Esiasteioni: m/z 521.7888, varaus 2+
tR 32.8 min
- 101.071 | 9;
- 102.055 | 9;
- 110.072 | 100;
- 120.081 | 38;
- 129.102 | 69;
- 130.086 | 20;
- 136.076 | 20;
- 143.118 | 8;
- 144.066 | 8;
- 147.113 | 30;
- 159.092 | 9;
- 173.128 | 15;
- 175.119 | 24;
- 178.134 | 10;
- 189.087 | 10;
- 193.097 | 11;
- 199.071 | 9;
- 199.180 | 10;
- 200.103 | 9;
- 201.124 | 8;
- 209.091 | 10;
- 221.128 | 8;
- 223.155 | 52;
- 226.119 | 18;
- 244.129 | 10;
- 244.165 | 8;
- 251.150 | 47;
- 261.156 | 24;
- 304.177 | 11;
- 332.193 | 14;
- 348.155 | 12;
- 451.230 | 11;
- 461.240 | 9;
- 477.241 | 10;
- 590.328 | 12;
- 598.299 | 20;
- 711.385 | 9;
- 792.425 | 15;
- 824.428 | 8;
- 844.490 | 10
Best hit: HLAEFLANK
P(correct): 0.99
Other possibilities: nothing close
Modified residues: none
Precursor mass error: +2.2 ppm
Share of listed intensity explained: 70%
Measured neutral mass: 1041.563 Da
What each peak is:
- 110.072: imm. H
- 129.102: y1-H2O
- 223.155: a2
- 251.150: b2
- 120.081: imm. F
- 147.113: y1
- 261.156: y2
- 598.299: b5
- 130.086: y1-NH3
- 226.119: b4^2
- 792.425: y7
- 332.193: y3
- 348.155: AEF internal
- 451.230: b4
- 304.177: b3-H2O
- 244.129: y2-NH3
- 711.385: b6
- 461.240: LAEF internal
- 102.055: imm. E

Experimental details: Sample species: Drosophila melanogaster. Recorded for this sample: strain: w1118; material: ovary; genotype: wild type (control); time: 3-5 days old; treatment: Nxf3 immunoprecipitation; extract: anti-Nxf3 immunoprecipitate, on-bead trypsin digest. Peptides were produced with trypsin as the protease. Precursors were fragmented using HCD; instrument: Q Exactive HF.